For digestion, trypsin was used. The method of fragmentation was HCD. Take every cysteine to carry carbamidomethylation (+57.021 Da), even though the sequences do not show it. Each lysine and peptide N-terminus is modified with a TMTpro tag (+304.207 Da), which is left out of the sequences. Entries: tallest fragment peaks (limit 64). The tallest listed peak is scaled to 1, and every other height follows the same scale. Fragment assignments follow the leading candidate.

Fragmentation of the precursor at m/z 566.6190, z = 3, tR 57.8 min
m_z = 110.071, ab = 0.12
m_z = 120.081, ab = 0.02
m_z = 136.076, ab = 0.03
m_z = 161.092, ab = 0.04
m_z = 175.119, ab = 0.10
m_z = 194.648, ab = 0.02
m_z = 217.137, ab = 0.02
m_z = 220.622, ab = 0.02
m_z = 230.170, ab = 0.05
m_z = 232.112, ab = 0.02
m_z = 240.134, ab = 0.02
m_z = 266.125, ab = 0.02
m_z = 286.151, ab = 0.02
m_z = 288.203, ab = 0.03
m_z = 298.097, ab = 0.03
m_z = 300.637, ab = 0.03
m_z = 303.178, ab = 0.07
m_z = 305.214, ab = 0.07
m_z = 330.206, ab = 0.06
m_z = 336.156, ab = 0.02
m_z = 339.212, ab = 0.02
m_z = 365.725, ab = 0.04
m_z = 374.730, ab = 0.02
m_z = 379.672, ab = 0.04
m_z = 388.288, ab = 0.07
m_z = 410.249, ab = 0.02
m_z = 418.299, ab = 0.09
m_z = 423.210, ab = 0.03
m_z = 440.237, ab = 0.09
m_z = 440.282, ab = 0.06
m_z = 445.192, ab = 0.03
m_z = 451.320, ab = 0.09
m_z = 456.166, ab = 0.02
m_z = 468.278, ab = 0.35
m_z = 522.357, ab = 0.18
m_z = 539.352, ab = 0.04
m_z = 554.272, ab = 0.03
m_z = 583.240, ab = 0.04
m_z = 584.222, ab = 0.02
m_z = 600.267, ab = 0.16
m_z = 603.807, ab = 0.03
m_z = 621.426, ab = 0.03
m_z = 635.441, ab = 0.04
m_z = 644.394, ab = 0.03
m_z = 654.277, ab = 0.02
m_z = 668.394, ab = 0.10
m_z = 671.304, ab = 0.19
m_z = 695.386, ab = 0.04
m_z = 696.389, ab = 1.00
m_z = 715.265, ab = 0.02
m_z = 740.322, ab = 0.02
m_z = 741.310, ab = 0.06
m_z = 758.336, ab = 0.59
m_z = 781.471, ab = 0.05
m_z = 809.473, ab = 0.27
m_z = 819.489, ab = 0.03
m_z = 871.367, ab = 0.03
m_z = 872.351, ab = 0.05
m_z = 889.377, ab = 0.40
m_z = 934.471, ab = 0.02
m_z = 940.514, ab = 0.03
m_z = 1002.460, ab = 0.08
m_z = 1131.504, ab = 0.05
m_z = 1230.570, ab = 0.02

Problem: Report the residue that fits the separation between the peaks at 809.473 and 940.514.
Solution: Delta = 131.041; match: methionine (M) (residue mass 131.040).

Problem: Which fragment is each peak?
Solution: 696.389 b3+, 758.336 y6+, 889.377 y7+, 468.278 b1+, 809.473 b4+, 671.304 y5+, 600.267 y4+, 110.071 imm H, 175.119 y1+, 668.394 a3+, 440.237 y3+, 1002.460 y8+, 305.214 cleaved tag, 303.178 y2+, 741.310 y6-NH3+, 440.282 a1+, 1131.504 y9+, 872.351 y7-NH3+, 379.672 y6++, 539.352 a2+, 583.240 y4-NH3+, 423.210 y3-NH3+, 136.076 imm Y, 298.097 internal-CH, 871.367 y7-H2O+, 445.192 y7++, 940.514 b5+, 300.637 y4++, 266.125 internal-HQ, 1230.570 y10+, 654.277 y5-NH3+, 286.151 y2-NH3+, 336.156 y5++, 220.622 y3++, 740.322 y6-H2O+, 456.166 internal-SACH

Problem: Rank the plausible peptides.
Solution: {"YVEIMSACHQR": 0.99}

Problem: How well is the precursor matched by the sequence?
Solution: The theoretical value, m/z 566.6189, yields a relative error of +0.1 ppm.